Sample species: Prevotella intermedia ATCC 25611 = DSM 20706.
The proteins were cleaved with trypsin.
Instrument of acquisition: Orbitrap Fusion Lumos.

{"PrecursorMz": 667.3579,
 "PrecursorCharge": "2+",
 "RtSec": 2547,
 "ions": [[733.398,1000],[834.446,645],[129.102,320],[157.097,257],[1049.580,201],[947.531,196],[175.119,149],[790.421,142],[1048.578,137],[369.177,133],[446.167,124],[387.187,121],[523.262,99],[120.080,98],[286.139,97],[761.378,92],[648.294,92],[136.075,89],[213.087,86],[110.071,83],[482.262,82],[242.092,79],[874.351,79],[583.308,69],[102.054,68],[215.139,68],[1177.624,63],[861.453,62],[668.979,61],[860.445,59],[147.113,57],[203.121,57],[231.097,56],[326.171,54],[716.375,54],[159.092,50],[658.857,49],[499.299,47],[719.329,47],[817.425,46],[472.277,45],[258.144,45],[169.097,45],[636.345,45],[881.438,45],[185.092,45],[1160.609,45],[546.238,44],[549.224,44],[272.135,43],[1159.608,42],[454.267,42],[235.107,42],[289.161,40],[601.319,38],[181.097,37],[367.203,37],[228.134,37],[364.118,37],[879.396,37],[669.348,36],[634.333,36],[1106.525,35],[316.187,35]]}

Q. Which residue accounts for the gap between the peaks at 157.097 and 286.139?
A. The gap amounts to 129.042; the matching residue is glutamate (E) at residue mass 129.043.

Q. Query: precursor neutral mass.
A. M = (m/z − 1.00728) × 2 = 1332.701 Da.

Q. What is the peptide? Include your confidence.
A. GVETLTPISFNR - secure, 99%

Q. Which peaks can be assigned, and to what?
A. 102.05 is immonium E, 120.08 is immonium F, 129.10 is a2, 157.10 is b2, 175.12 is y1, 213.09 is int. ET-18, 215.14 is int. TL, 231.10 is int. ET, 235.11 is int. SF, 258.14 is a3, 272.14 is y2-17, 286.14 is b3, 289.16 is y2, 316.19 is int. TLT, 367.20 is y6^2, 369.18 is b4-18, 387.19 is b4, 482.26 is b5-18, 523.26 is y4, 583.31 is b6-18, 601.32 is b6, 636.35 is y5, 716.38 is y6-17, 733.40 is y6, 817.43 is y7-17, 834.45 is y7, 947.53 is y8, 1048.58 is y9, 1159.61 is b11, 1160.61 is b11 isotope, 1177.62 is y10